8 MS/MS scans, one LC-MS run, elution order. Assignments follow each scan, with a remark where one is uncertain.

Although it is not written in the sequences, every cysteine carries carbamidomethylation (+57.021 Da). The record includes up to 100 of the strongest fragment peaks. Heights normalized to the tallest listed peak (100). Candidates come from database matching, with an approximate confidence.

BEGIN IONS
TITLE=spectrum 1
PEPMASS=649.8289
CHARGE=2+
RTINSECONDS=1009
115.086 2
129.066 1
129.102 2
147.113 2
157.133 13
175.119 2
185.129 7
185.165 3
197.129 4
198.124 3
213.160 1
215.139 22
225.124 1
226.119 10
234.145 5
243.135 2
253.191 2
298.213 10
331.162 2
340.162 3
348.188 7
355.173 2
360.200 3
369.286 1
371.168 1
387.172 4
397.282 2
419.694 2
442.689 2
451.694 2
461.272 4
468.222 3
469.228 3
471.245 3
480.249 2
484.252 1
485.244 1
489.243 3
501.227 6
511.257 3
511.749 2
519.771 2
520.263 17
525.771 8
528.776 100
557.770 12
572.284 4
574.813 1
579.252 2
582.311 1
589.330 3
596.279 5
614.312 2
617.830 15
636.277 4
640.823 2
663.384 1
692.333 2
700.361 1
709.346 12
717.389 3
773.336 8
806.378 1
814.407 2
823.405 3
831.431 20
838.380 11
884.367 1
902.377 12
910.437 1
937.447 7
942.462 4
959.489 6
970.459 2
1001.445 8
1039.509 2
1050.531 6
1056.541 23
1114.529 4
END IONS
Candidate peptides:
  AILVEHM[Oxidation]EGQR, probability 99%
Annotated peaks:
m/z 175.119: y(1)
m/z 360.200: y(3)
m/z 489.243: y(4)
m/z 636.277: y(5)
m/z 773.336: y(6)
m/z 387.172: y(6)++
m/z 902.377: y(7)
m/z 451.694: y(7)++
m/z 1001.445: y(8)
m/z 501.227: y(8)++
m/z 1114.529: y(9)
m/z 557.770: y(9)++
m/z 614.312: y(10)++
m/z 185.129: b(2)
m/z 298.213: b(3)
m/z 397.282: b(4)
m/z 663.384: b(6)
m/z 355.173: y(6)-CH4SO++
m/z 838.380: y(7)-CH4SO
m/z 884.367: y(7)-H2O
m/z 419.694: y(7)-CH4SO++
m/z 442.689: y(7)-H2O++
m/z 937.447: y(8)-CH4SO
m/z 469.228: y(8)-CH4SO++
m/z 1050.531: y(9)-CH4SO
m/z 525.771: y(9)-CH4SO++
m/z 582.311: y(10)-CH4SO++
m/z 157.133: a(2)
m/z 369.286: a(4)
m/z 617.830: p-CH4SO++
m/z 640.823: p-H2O++

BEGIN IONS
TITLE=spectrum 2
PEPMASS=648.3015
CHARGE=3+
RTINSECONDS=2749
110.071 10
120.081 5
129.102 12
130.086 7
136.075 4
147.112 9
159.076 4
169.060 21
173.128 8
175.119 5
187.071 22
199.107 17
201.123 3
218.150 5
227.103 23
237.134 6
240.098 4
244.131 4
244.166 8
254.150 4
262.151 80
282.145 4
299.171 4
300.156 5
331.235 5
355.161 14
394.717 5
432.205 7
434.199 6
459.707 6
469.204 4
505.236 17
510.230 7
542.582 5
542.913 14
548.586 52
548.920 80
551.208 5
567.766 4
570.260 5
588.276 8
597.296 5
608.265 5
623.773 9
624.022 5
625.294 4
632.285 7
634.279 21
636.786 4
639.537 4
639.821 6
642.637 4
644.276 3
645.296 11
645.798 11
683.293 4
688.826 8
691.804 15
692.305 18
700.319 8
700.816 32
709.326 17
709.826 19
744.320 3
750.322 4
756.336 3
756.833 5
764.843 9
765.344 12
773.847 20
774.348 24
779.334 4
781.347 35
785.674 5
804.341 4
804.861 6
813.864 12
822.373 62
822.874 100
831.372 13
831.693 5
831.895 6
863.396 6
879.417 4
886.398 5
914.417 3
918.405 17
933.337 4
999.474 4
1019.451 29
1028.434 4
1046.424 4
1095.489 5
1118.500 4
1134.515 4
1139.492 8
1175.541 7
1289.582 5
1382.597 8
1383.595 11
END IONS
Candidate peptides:
  Q[Deamidated]GLPEQNGVTHFEAGDSR, probability 99%
Annotated peaks:
m/z 175.119: y(1)
m/z 262.151: y(2)
m/z 434.199: y(4)
m/z 505.236: y(5)
m/z 634.279: y(6)
m/z 781.347: y(7)
m/z 918.405: y(8)
m/z 459.707: y(8)++
m/z 1019.451: y(9)
m/z 510.230: y(9)++
m/z 1175.541: y(11)
m/z 588.276: y(11)++
m/z 1289.582: y(12)
m/z 645.296: y(12)++
m/z 709.326: y(13)++
m/z 773.847: y(14)++
m/z 822.373: y(15)++
m/z 548.586: y(15)+++
m/z 187.071: b(2)
m/z 300.156: b(3)
m/z 636.786: y(12)-NH3++
m/z 700.319: y(13)-H2O++
m/z 700.816: y(13)-NH3++
m/z 764.843: y(14)-H2O++
m/z 813.864: y(15)-NH3++
m/z 169.060: b(2)-H2O
m/z 282.145: b(3)-H2O
m/z 159.076: a(2)
m/z 173.128: internal VT-CO
m/z 199.107: internal PE-CO
m/z 201.123: internal VT
m/z 227.103: internal PE
m/z 355.161: internal PEQ
m/z 469.204: internal PEQN
m/z 625.294: internal PEQNGV
m/z 110.071: Imm-H
m/z 120.081: Imm-F
m/z 548.920: y(15)+++ isotope
m/z 645.798: y(12)++ isotope
m/z 709.826: y(13)++ isotope
m/z 765.344: y(14)-H2O++ isotope
m/z 774.348: y(14)++ isotope
m/z 822.874: y(15)++ isotope

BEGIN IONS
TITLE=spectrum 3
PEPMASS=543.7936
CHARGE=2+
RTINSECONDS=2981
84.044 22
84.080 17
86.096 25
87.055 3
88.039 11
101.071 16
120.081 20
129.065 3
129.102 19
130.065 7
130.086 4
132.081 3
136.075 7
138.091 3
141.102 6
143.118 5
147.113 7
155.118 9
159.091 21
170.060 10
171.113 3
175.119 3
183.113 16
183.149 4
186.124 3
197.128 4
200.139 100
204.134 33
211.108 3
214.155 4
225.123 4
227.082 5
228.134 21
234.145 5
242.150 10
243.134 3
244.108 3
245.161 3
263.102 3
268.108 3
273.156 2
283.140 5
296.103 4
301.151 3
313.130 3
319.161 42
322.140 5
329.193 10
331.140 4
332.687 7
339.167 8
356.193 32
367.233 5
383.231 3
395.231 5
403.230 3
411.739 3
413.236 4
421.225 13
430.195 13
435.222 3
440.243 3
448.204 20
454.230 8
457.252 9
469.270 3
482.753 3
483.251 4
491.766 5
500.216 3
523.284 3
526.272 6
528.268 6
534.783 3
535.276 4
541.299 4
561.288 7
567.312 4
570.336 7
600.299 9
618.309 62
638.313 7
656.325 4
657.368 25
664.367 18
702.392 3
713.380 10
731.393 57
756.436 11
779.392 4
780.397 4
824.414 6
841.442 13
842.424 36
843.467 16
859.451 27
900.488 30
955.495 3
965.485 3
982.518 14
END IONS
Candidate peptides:
  NLQLGLEN[Deamidated]GK, probability 99%
Annotated peaks:
m/z 147.113: y(1)
m/z 204.134: y(2)
m/z 319.161: y(3)
m/z 448.204: y(4)
m/z 561.288: y(5)
m/z 618.309: y(6)
m/z 731.393: y(7)
m/z 859.451: y(8)
m/z 228.134: b(2)
m/z 356.193: b(3)
m/z 129.102: y(1)-H2O
m/z 130.086: y(1)-NH3
m/z 186.124: y(2)-H2O
m/z 301.151: y(3)-H2O
m/z 430.195: y(4)-H2O
m/z 600.299: y(6)-H2O
m/z 713.380: y(7)-H2O
m/z 841.442: y(8)-H2O
m/z 842.424: y(8)-NH3
m/z 421.225: y(8)-H2O++
m/z 211.108: b(2)-NH3
m/z 339.167: b(3)-NH3
m/z 87.055: a(1)
m/z 200.139: a(2)
m/z 534.783: p-H2O++
m/z 535.276: p-NH3++
m/z 143.118: internal LG-CO
m/z 171.113: internal LG
m/z 214.155: internal LQ-CO
m/z 225.123: internal LE-H2O
m/z 242.150: internal LQ
m/z 243.134: internal LE
m/z 413.236: internal LGLE
m/z 84.044: Imm-E-H2O
m/z 84.080: Imm-K-NH3
m/z 86.096: Imm-L/I
m/z 101.071: Imm-Q

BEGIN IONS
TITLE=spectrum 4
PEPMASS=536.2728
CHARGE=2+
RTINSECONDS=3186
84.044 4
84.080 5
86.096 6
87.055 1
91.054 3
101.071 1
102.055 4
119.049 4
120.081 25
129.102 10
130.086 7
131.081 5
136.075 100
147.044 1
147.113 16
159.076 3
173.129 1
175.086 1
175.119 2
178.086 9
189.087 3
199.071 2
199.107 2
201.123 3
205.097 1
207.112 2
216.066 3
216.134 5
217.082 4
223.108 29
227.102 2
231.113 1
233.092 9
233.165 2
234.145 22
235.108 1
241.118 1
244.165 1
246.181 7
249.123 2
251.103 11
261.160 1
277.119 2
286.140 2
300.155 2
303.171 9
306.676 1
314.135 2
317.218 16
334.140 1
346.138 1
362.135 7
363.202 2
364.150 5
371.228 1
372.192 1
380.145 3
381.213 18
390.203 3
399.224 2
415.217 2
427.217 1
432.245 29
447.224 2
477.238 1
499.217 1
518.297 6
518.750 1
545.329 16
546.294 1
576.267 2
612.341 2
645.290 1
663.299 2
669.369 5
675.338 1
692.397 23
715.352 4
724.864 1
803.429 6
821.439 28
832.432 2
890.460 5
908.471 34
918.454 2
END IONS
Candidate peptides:
  YSEFLN[Deamidated]AVK, probability 99%
Annotated peaks:
m/z 147.113: y(1)
m/z 246.181: y(2)
m/z 317.218: y(3)
m/z 432.245: y(4)
m/z 545.329: y(5)
m/z 692.397: y(6)
m/z 821.439: y(7)
m/z 908.471: y(8)
m/z 251.103: b(2)
m/z 380.145: b(3)
m/z 129.102: y(1)-H2O
m/z 130.086: y(1)-NH3
m/z 415.217: y(4)-NH3
m/z 803.429: y(7)-H2O
m/z 890.460: y(8)-H2O
m/z 233.092: b(2)-H2O
m/z 362.135: b(3)-H2O
m/z 223.108: a(2)
m/z 189.087: internal SE-CO
m/z 199.071: internal SE-H2O
m/z 217.082: internal SE
m/z 233.165: internal FL-CO
m/z 249.123: internal EF-CO
m/z 261.160: internal FL
m/z 277.119: internal EF
m/z 286.140: internal N[Deamidated]AV
m/z 300.155: internal LN[Deamidated]A
m/z 346.138: internal SEF-H2O
m/z 364.150: internal SEF
m/z 372.192: internal EFL-H2O
m/z 390.203: internal EFL
m/z 399.224: internal LN[Deamidated]AV
m/z 447.224: internal FLN[Deamidated]A
m/z 477.238: internal SEFL
m/z 84.044: Imm-E-H2O
m/z 84.080: Imm-K-NH3
m/z 86.096: Imm-L/I
m/z 102.055: Imm-E
m/z 120.081: Imm-F
m/z 136.075: Imm-Y

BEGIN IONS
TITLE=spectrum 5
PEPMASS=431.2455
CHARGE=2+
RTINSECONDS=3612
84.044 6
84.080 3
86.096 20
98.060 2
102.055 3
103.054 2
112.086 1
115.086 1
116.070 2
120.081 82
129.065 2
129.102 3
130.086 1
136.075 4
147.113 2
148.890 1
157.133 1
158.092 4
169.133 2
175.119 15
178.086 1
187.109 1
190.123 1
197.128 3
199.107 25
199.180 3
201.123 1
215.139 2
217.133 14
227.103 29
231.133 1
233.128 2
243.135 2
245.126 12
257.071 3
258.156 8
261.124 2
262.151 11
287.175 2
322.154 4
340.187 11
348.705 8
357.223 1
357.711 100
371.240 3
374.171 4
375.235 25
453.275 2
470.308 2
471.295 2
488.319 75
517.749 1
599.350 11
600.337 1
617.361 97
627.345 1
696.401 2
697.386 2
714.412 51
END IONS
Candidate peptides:
  FPQ[Deamidated]LLSR, probability 75%
Annotated peaks:
m/z 175.119: y(1)
m/z 262.151: y(2)
m/z 375.235: y(3)
m/z 488.319: y(4)
m/z 617.361: y(5)
m/z 714.412: y(6)
m/z 357.711: y(6)++
m/z 245.126: b(2)
m/z 374.171: b(3)
m/z 600.337: b(5)
m/z 158.092: y(1)-NH3
m/z 357.223: y(3)-H2O
m/z 470.308: y(4)-H2O
m/z 471.295: y(4)-NH3
m/z 599.350: y(5)-H2O
m/z 696.401: y(6)-H2O
m/z 697.386: y(6)-NH3
m/z 348.705: y(6)-H2O++
m/z 217.133: a(2)
m/z 199.107: internal PQ[Deamidated]-CO
m/z 201.123: internal LS
m/z 215.139: internal Q[Deamidated]L-CO
m/z 227.103: internal PQ[Deamidated]
m/z 243.135: internal Q[Deamidated]L
m/z 340.187: internal PQ[Deamidated]L
m/z 86.096: Imm-L/I
m/z 112.086: Imm-R-NH3
m/z 120.081: Imm-F

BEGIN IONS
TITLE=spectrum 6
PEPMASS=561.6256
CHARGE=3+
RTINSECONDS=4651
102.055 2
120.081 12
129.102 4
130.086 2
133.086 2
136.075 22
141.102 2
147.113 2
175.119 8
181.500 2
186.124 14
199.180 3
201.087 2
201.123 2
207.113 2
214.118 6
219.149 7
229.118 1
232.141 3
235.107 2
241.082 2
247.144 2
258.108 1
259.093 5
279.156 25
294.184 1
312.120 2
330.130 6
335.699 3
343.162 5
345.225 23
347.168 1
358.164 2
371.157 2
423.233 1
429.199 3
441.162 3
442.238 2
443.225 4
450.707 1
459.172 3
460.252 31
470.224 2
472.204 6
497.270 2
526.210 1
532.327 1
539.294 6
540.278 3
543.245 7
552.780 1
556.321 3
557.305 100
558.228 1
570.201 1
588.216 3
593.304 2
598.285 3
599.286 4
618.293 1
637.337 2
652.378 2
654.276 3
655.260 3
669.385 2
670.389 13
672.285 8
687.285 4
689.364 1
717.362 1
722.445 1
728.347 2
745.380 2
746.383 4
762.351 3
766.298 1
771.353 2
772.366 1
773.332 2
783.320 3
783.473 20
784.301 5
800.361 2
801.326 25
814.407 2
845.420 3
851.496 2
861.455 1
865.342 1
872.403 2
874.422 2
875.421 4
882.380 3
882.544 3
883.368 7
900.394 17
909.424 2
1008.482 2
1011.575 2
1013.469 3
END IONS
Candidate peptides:
  NVEEAEEVILPN[Deamidated]GIR, probability 99%
Annotated peaks:
m/z 175.119: y(1)
m/z 345.225: y(3)
m/z 460.252: y(4)
m/z 557.305: y(5)
m/z 279.156: y(5)++
m/z 670.389: y(6)
m/z 335.699: y(6)++
m/z 783.473: y(7)
m/z 882.544: y(8)
m/z 1011.575: y(9)
m/z 214.118: b(2)
m/z 343.162: b(3)
m/z 472.204: b(4)
m/z 543.245: b(5)
m/z 672.285: b(6)
m/z 801.326: b(7)
m/z 900.394: b(8)
m/z 442.238: y(4)-H2O
m/z 443.225: y(4)-NH3
m/z 540.278: y(5)-NH3
m/z 526.210: b(5)-NH3
m/z 654.276: b(6)-H2O
m/z 655.260: b(6)-NH3
m/z 783.320: b(7)-H2O
m/z 784.301: b(7)-NH3
m/z 882.380: b(8)-H2O
m/z 883.368: b(8)-NH3
m/z 186.124: a(2)
m/z 773.332: a(7)
m/z 872.403: a(8)
m/z 201.087: internal EA
m/z 201.123: internal VE-CO
m/z 229.118: internal VE
m/z 241.082: internal EE-H2O
m/z 259.093: internal EE
m/z 312.120: internal EEA-H2O
m/z 330.130: internal EEA
m/z 358.164: internal VEE
m/z 429.199: internal VEEA
m/z 459.172: internal EEAE
m/z 102.055: Imm-E

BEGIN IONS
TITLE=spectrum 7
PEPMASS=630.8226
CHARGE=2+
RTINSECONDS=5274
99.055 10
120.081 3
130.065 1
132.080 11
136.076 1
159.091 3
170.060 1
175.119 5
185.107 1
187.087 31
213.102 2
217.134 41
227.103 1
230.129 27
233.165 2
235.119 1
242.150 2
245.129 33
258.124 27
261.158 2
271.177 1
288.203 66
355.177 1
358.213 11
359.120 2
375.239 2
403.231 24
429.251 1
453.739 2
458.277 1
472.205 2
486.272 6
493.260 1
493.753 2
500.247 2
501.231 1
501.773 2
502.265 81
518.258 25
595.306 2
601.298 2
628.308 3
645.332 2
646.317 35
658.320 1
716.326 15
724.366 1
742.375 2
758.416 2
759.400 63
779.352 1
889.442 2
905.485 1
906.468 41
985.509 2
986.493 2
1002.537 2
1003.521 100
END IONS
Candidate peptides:
  AWPFLQN[Deamidated]DLR, probability 99%
Annotated peaks:
m/z 175.119: y(1)
m/z 288.203: y(2)
m/z 403.231: y(3)
m/z 518.258: y(4)
m/z 646.317: y(5)
m/z 759.400: y(6)
m/z 906.468: y(7)
m/z 453.739: y(7)++
m/z 1003.521: y(8)
m/z 502.265: y(8)++
m/z 595.306: y(9)++
m/z 258.124: b(2)
m/z 355.177: b(3)
m/z 271.177: y(2)-NH3
m/z 500.247: y(4)-H2O
m/z 501.231: y(4)-NH3
m/z 628.308: y(5)-H2O
m/z 742.375: y(6)-NH3
m/z 889.442: y(7)-NH3
m/z 985.509: y(8)-H2O
m/z 986.493: y(8)-NH3
m/z 493.260: y(8)-H2O++
m/z 493.753: y(8)-NH3++
m/z 230.129: a(2)
m/z 217.134: internal PF-CO
m/z 233.165: internal FL-CO
m/z 242.150: internal LQ
m/z 245.129: internal PF
m/z 261.158: internal FL
m/z 358.213: internal PFL
m/z 359.120: internal QN[Deamidated]D
m/z 472.205: internal LQN[Deamidated]D
m/z 486.272: internal PFLQ
m/z 601.298: internal PFLQN[Deamidated]
m/z 716.326: internal PFLQN[Deamidated]D
m/z 120.081: Imm-F
m/z 159.091: Imm-W

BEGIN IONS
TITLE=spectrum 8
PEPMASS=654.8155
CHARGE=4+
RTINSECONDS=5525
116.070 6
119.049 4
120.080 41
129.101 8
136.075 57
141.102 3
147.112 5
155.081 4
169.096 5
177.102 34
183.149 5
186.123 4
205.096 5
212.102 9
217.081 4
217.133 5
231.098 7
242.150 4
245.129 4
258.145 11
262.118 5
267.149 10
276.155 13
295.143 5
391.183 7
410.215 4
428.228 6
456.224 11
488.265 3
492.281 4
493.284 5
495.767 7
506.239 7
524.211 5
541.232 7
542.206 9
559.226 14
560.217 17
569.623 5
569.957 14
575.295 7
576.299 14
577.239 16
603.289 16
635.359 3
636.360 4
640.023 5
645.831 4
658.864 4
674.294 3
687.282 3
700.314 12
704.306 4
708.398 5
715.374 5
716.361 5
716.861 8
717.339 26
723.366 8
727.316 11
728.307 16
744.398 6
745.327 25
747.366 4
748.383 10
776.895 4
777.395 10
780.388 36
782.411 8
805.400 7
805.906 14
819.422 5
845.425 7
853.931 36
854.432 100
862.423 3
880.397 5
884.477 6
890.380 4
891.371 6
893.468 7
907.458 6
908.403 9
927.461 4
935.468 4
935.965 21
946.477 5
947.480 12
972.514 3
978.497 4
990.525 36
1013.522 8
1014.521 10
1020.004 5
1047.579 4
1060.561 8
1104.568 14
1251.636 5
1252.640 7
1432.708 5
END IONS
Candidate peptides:
  GFGGSGNPAYPGGPFFNPLGFGKDEK isolated at M+2, probability 99%
Annotated peaks:
m/z 147.112: y(1)
m/z 276.155: y(2)
m/z 391.183: y(3)
m/z 576.299: y(5)
m/z 723.366: y(6)
m/z 780.388: y(7)
m/z 893.468: y(8)
m/z 990.525: y(9)
m/z 495.767: y(9)++
m/z 1104.568: y(10)
m/z 1251.636: y(11)
m/z 748.383: y(13)++
m/z 776.895: y(14)++
m/z 805.400: y(15)++
m/z 853.931: y(16)++
m/z 569.623: y(16)+++
m/z 935.468: y(17)++
m/z 603.289: y(24)++++
m/z 205.096: b(2)
m/z 262.118: b(3)
m/z 577.239: b(7)
m/z 674.294: b(8)
m/z 745.327: b(9)
m/z 129.101: y(1)-H2O
m/z 258.145: y(2)-H2O
m/z 972.514: y(9)-H2O
m/z 845.425: y(16)-NH3++
m/z 559.226: b(7)-H2O
m/z 727.316: b(9)-H2O
m/z 728.307: b(9)-NH3
m/z 890.380: b(10)-H2O
m/z 891.371: b(10)-NH3
m/z 177.102: a(2)
m/z 141.102: internal PA-CO
m/z 155.081: internal PG
m/z 169.096: internal PA
m/z 186.123: internal GK
m/z 212.102: internal NP
m/z 217.133: internal PF-CO
m/z 245.129: internal PF
m/z 267.149: internal FF-CO
m/z 295.143: internal FF
m/z 456.224: internal PGGPF
m/z 506.239: internal PFFN
m/z 120.080: Imm-F
m/z 136.075: Imm-Y
m/z 569.957: y(16)+++ isotope
m/z 777.395: y(14)++ isotope
m/z 805.906: y(15)++ isotope
m/z 854.432: y(16)++ isotope
m/z 935.965: y(17)++ isotope
m/z 1252.640: y(11) isotope

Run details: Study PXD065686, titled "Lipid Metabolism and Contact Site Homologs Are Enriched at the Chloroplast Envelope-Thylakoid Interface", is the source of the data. The biological material was derived from Lathyrus oleraceus. Conditions of this sample: material: chloroplast membrane fraction; extract: sucrose gradient membrane fraction, in-gel tryptic digest. Cleaved with trypsin. The instrument in this experiment was Orbitrap Eclipse.